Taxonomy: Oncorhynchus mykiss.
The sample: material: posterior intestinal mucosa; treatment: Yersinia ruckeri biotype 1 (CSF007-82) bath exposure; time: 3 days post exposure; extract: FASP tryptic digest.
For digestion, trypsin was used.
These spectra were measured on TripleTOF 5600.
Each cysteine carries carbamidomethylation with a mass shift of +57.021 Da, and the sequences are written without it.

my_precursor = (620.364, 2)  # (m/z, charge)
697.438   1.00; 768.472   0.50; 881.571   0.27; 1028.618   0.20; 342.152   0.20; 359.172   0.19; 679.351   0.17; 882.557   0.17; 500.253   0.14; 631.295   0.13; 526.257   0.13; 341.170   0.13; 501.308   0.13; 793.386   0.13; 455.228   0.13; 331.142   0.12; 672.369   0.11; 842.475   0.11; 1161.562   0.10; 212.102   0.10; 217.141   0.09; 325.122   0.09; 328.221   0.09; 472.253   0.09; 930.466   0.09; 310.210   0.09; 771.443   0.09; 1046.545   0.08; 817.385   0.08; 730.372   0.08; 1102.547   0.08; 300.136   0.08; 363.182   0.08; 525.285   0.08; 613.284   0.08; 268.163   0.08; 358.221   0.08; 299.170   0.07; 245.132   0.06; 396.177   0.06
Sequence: NPFLAPVIVNR (prob. 0.99)
Chemical formula: C58H94N16O14 | Calculated monoisotopic mass: 1238.7135 Da | Matched intensity: 51% | Bond coverage: 5 of 10 | Taxon: Oncorhynchus mykiss | Order taken from the database: N1-P2, P6-V7, I8-R11
Explained peaks: y4 = 501.308; y6 = 697.438; y7 = 768.472; y8 = 881.571; y9 = 1028.618; b2 = 212.102; b3 = 359.172; b4 = 472.253; b4-NH3 = 455.228; b5-H2O = 525.285; b5-NH3 = 526.257; int(APV) = 268.163; int(PVI) = 310.210